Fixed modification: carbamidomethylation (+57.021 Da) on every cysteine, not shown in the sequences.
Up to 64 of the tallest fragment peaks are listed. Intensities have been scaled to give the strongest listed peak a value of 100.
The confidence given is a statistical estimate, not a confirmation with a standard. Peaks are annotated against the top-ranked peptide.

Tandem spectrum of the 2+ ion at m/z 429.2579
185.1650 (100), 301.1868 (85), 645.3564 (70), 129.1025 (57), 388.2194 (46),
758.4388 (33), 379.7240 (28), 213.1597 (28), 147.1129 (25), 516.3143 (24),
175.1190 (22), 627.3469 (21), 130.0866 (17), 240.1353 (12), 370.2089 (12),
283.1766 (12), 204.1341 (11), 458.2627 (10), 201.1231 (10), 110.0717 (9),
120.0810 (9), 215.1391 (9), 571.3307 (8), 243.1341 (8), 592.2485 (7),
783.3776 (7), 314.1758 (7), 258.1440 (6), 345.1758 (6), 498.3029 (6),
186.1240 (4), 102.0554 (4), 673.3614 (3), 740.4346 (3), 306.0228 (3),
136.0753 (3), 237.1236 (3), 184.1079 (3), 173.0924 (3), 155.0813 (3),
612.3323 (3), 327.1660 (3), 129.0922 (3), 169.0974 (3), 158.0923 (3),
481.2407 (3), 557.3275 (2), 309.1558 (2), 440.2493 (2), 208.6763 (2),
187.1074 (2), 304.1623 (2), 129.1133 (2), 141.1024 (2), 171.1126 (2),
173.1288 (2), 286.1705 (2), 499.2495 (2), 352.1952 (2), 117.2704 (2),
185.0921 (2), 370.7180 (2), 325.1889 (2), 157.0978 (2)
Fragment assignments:
102.06 E immonium
129.10 y(1)-H2O
130.09 y(1)-NH3
147.11 y(1)
155.08 internal PG
157.10 internal SP-CO
185.09 internal SP
185.17 a(2)
186.12 y(2)-H2O
187.11 y(2)-NH3
204.13 y(2)
213.16 b(2)
215.14 internal LE-CO
240.14 internal EK-H2O
243.13 internal LE
258.14 internal EK
283.18 y(3)-H2O
301.19 y(3)
314.18 y(6)-H2O^2
327.17 internal EKS-H2O
345.18 internal EKS
370.21 y(4)-H2O
370.72 y(7)-H2O^2
379.72 y(7)^2
388.22 y(4)
458.26 internal LEKS
498.30 y(5)-H2O
516.31 y(5)
557.33 b(5)
627.35 y(6)-H2O
645.36 y(6)
740.43 y(7)-H2O
758.44 y(7)
Top candidate: VLEKSPGK
Confidence: confident, 99%
Calculated monoisotopic mass: 856.5018 Da; Error: -0.7 ppm; From protein: Methyl-CpG-binding protein 2 (MECP2, P51608); Protein positions: 212-219; Taxon: Homo sapiens; Order not shown by the fragments: none

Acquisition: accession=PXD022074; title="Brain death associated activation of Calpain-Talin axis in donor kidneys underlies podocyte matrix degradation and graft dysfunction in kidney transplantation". Sample organism: Homo sapiens. Recorded for this sample: run type: fraction series; material: kidney cortex biopsy, pooled; fraction: gel slice 10. The proteins underwent trypsin digestion. What were the spectra measured on? Q Exactive HF.